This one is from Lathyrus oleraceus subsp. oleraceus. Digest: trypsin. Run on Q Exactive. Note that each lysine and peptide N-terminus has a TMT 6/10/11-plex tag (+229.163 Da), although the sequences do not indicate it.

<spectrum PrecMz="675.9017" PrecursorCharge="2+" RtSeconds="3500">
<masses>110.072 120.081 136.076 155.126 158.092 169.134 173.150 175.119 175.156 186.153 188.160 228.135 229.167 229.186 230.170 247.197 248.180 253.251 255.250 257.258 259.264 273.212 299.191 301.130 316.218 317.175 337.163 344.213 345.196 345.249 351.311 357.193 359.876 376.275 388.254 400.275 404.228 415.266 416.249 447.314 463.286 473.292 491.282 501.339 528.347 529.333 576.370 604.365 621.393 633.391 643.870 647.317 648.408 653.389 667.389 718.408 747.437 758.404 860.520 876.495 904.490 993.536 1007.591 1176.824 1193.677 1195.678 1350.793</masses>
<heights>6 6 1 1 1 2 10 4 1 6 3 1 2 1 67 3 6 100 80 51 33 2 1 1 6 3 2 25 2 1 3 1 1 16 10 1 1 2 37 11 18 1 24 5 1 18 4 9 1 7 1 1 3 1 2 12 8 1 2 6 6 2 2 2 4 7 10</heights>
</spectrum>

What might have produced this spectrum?
NFINWAK, 99%

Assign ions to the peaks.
{"y1 +K": 376.28, "y2 +A": 447.31, "y3 +W": 633.39, "y4 +N": 747.44, "y5 +I": 860.52, "y6 +F": 1007.59, "b1 +N": 344.21, "b2 +F": 491.28, "b3 +I": 604.37, "b4 +N": 718.41, "b5 +W": 904.49, "a1": 316.22, "a2": 463.29, "a3": 576.37, "a5": 876.50, "precursor-NH3^2": 667.39, "precursor": 1350.79, "immonium F": 120.08, "cleaved tag": 230.17}

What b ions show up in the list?
b1, b2, b3, b4 and b5.